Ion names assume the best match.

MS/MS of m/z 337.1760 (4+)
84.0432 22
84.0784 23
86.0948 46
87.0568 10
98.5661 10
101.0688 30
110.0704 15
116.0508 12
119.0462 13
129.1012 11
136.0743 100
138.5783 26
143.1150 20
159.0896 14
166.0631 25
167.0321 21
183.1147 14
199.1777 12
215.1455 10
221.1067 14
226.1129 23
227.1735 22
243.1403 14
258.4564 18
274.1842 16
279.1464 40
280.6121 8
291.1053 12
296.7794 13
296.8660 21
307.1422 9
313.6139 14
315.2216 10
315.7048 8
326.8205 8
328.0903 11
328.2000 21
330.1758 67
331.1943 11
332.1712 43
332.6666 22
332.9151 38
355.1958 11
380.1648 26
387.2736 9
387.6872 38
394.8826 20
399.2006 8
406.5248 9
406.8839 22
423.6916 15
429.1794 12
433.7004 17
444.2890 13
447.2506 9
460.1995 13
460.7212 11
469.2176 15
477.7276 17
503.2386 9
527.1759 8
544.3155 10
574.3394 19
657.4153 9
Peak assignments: none made
Candidate: unidentified

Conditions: The origin of the sample is Morus alba. Recorded for this sample: material: suspension culture cells; extract: total protein, phenol extraction, tryptic digest. Digest: trypsin. Measured on 6550 iFunnel Q-TOF LC/MS (CID).